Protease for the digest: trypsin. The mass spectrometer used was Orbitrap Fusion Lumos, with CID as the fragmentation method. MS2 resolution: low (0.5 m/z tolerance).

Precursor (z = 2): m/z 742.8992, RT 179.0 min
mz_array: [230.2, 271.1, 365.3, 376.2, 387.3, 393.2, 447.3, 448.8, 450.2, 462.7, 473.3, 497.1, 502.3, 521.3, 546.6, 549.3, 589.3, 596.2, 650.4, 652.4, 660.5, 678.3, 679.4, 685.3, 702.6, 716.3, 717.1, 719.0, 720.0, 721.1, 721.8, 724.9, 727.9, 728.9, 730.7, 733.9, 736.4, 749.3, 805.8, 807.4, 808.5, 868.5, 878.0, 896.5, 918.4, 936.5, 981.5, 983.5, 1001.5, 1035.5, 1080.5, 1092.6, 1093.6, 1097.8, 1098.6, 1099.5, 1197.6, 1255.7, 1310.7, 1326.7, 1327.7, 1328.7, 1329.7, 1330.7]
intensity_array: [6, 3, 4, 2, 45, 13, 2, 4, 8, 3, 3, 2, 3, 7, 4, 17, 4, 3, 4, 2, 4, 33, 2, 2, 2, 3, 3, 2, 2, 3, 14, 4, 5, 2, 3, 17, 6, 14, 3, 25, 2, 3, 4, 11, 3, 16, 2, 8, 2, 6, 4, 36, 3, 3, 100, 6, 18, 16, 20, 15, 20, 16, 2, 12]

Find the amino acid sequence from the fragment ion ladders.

Precursor neutral mass is 1483.784 Da (m/z 742.8992, charge state 2+).

y ions, from the C-terminus, starting at water plus a proton (19.018):
y 387.3: +368.3 = residues left unassigned
y 502.3: +115.0 = D
y 589.3: +87.0 = S
y 736.4: +147.1 = F
y 807.4: +71.0 = A
y 936.5: +129.1 = E
y 1035.5: +99.0 = V
y 1092.6: +57.1 = G
Spacing between the final y ion and MH+: 392.2 = Y with the terminal +229.16

b series, reading in from the N-terminus, initial value a proton (1.007):
b1 393.2: +392.2 = Y with the terminal +229.16
b2 450.2: +57.0 = G
b3 549.3: +99.1 = V
b4 678.3: +129.0 = E
b5 749.3: +71.0 = A
b6 896.5: +147.2 = F
b7 983.5: +87.0 = S
b8 1098.6: +115.1 = D
b9 1197.6: +99.0 = V
b10 1310.7: +113.1 = L/I
Delta (MH+ - H2O - last b): 156.1 = R

Calculated mass 1483.787 Da; matched peptide [+229.1629]-YGVEAFSDVLR. Caveat: nothing in these steps tells L from I.

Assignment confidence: 99%
Annotation: y2-NH3+ at 271.1, a1+ at 365.3, y3+ at 387.3, b1+ at 393.2, b2+ at 450.2, y4+ at 502.3, a3+ at 521.3, b3+ at 549.3, y5+ at 589.3, a4+ at 650.4, b4+ at 678.3, b4+ isotope at 679.4, parent-H2O++ at 733.9, y6+ at 736.4, b5+ at 749.3, y7+ at 807.4, y7+ isotope at 808.5, a6+ at 868.5, b6+ at 896.5, y8-H2O+ at 918.4, y8+ at 936.5, b7+ at 983.5, y9+ at 1035.5, b8-H2O+ at 1080.5, y10+ at 1092.6, y10+ isotope at 1093.6, b8+ at 1098.6, b8+ isotope at 1099.5, b9+ at 1197.6, b10+ at 1310.7